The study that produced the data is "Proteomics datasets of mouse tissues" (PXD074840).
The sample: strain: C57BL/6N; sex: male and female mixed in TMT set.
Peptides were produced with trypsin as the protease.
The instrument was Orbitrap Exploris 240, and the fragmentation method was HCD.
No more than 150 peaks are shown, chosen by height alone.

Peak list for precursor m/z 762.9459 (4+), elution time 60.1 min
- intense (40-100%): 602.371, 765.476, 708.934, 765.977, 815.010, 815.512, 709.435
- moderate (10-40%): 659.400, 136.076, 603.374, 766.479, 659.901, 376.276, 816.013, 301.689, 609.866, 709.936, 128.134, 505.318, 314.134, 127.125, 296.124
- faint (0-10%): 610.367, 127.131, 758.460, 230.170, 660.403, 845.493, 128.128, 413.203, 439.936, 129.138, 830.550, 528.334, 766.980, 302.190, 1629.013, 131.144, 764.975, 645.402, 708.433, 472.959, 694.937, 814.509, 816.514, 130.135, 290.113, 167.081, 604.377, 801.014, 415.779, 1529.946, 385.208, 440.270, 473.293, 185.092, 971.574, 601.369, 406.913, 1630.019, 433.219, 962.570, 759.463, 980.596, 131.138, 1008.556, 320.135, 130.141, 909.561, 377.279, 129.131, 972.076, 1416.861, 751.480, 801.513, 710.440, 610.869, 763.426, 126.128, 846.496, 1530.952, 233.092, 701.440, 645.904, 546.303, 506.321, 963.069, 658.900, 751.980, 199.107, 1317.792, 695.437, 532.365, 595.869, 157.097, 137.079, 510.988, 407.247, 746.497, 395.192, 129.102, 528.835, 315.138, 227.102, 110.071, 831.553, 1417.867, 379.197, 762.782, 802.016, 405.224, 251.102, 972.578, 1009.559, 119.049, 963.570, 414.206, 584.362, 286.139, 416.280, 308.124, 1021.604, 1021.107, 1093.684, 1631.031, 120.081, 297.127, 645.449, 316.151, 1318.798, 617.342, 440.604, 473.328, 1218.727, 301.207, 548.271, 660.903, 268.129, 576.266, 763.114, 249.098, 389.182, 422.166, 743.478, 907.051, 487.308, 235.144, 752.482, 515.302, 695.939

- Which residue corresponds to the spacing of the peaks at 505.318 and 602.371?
  For a gap of 97.053, the match is proline (P), with residue mass 97.053.

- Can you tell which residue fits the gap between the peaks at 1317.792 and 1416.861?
  It works out to 99.069, which fits valine (V) (residue mass 99.068).

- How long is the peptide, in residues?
  Its length is 22 residues.

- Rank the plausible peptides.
  [TMT6plex]-ATAK[TMT6plex]PQYVVLVPSEVYSGVPEK[TMT6plex]
Probability: 99%

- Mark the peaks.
  126.128  reporter
127.125  reporter
127.131  reporter
128.128  reporter
128.134  reporter
129.102  internal GV-CO
129.131  reporter
129.138  reporter
130.135  reporter
130.141  reporter
131.138  reporter
131.144  reporter
136.076  imm Y
137.079  imm Y iso1
157.097  internal GV
167.081  internal PS-H2O
185.092  internal PS
199.107  internal PE-CO
227.102  internal PE
230.170  cleaved tag
233.092  internal YS-H2O
251.102  internal YS
290.113  internal YSG-H2O
296.124  internal PSE-H2O
297.127  internal PSE-H2O iso1
301.207  b1
301.689  y3(2+)
302.190  y3(2+) iso1
308.124  internal YSG
314.134  internal PSE
315.138  internal PSE iso1
316.151  internal SEV
376.276  y1
377.279  y1 iso1
389.182  internal PQY
413.203  internal VPSE
414.206  internal VPSE iso1
415.779  b4(2+)
416.280  b4(2+) iso1
487.308  y2-H2O
505.318  y2
506.321  y2 iso1
528.334  b6(2+)
528.835  b6(2+) iso1
576.266  internal PSEVY
584.362  y3-H2O
602.371  y3
603.374  y3 iso1
604.377  y3 iso2
609.866  b7(2+)
610.367  b7(2+) iso1
610.869  b7(2+) iso2
659.400  b8(2+)
659.901  b8(2+) iso1
660.403  b8(2+) iso2
660.903  b8(2+) iso3
701.440  y4
708.934  b9(2+)
709.435  b9(2+) iso1
709.936  b9(2+) iso2
710.440  b9(2+) iso3
758.460  y5
759.463  y5 iso1
765.476  b10(2+)
765.977  b10(2+) iso1
766.479  b10(2+) iso2
766.980  b10(2+) iso3
815.010  b11(2+)
815.512  b11(2+) iso1
816.013  b11(2+) iso2
816.514  b11(2+) iso3
830.550  b4
831.553  b4 iso1
845.493  y6
846.496  y6 iso1
907.051  b13(2+)
962.570  b14-H2O(2+)
963.069  b14-H2O(2+) iso1
963.570  b14-H2O(2+) iso2
971.574  b14(2+)
972.076  b14(2+) iso1
972.578  b14(2+) iso2
1008.556  y7
1009.559  y7 iso1
1021.107  b15(2+)
1021.604  b15(2+) iso1
1218.727  b7
1317.792  b8
1318.798  b8 iso1
1416.861  b9
1417.867  b9 iso1
1529.946  b10
1530.952  b10 iso1
1629.013  b11
1630.019  b11 iso1
1631.031  b11 iso2

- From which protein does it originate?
  Pregnancy zone protein (Pzp, Q61838), residues 25 to 46; number of other genes with the same peptide: 1.

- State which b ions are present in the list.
  b1, b4, b6, b7, b8, b9, b10, b11, b13, b14 and b15.

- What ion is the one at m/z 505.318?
  Ion: y2. m/z: 505.318. Corresponds to the last 2 residues (EK), charge 1+.